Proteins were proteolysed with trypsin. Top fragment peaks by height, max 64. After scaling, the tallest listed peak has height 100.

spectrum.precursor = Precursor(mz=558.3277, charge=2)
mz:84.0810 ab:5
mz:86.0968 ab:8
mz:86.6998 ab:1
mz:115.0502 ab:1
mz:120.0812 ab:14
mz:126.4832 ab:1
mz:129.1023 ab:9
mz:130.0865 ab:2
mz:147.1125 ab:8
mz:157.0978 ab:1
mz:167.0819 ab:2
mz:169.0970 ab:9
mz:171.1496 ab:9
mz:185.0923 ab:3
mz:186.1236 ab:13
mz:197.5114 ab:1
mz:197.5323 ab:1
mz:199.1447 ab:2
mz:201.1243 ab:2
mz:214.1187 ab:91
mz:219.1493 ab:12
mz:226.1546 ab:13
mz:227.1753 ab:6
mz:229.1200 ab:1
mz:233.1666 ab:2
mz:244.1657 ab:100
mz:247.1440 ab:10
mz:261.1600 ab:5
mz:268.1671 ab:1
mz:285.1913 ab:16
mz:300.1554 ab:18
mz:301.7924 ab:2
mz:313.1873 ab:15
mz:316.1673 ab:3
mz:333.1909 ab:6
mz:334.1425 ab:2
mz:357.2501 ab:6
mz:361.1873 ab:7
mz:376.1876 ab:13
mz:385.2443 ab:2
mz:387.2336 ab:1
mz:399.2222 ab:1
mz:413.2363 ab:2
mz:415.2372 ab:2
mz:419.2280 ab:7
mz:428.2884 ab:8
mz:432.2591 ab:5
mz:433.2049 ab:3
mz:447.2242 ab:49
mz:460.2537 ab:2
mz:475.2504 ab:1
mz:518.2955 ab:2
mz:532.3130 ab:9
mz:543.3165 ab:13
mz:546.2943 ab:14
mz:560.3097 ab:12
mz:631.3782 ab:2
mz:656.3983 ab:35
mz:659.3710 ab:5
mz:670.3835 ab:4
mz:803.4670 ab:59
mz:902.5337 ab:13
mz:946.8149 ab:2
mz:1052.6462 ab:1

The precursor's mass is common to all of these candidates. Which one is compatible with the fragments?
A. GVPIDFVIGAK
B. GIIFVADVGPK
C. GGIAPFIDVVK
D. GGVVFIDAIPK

Answer: D, GGVVFIDAIPK. Matched b and y ions: 3 for A, 2 for B, 2 for C and 12 for D.

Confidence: 99%
Explained peaks: 244.1657 is y2+ | 214.1187 is b3+ | 803.4670 is y7+ | 447.2242 is int FIDA | 656.3983 is y6+ | 300.1554 is int IDA | 285.1913 is a4+ | 313.1873 is b4+ | 120.0812 is imm. F | 186.1236 is a3+ | 543.3165 is y5+ | 376.1876 is int FID | 902.5337 is y8+ | 226.1546 is y2-H2O+ | 219.1493 is int VF-CO | 247.1440 is int VF | 129.1023 is y1-H2O+ | 171.1496 is int VV-CO | 86.0968 is imm. L/I | 428.2884 is y4+ | 147.1125 is y1+ | 357.2501 is y3+ | 84.0810 is imm. K-NH3 | 432.2591 is a5+ | 261.1600 is int FI | 199.1447 is int VV | 233.1666 is int FI-CO | 460.2537 is b5+ | 130.0865 is y1-NH3+ | 201.1243 is int ID-CO | 157.0978 is int GV | 115.0502 is b2+ | 229.1200 is int ID